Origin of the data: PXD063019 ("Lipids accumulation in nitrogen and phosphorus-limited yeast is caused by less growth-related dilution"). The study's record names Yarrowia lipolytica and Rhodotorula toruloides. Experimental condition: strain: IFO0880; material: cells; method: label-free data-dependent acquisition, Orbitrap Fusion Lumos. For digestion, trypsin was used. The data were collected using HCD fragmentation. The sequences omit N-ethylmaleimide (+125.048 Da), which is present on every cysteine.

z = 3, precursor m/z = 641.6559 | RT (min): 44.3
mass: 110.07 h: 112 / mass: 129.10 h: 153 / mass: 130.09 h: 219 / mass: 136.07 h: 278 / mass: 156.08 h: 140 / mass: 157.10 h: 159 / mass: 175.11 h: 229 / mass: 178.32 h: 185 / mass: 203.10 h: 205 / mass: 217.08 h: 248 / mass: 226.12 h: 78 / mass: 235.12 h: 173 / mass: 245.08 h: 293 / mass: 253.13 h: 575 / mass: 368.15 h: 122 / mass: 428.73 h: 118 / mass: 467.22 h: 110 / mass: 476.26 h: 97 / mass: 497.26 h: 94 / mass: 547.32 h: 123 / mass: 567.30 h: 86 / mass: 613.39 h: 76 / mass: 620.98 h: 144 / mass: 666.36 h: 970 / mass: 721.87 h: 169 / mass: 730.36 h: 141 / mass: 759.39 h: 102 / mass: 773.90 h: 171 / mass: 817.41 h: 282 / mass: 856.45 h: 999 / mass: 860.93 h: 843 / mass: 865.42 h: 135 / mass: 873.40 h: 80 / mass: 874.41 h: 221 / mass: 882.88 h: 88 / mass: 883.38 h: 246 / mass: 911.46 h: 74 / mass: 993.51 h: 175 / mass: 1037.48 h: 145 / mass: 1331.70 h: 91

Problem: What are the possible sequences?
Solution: TTSSSQPQLHPPDLSATR (99%)

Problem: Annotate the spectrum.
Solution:
y5: 547.32
y7: 759.39
y8: 856.45
y8++: 428.73
y9: 993.51
y9++: 497.26
y12: 1331.70
y12++: 666.36
y14++: 773.90
y15++: 817.41
y16++: 860.93
y17++: 911.46
b2: 203.10
y13-NH3++: 721.87
a2: 175.11
int QP: 226.12
int HP: 235.12
int PQLH: 476.26
H immonium: 110.07

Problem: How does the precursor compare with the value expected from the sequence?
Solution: Compared with the calculated m/z (641.6571), the error amounts to -1.8 ppm.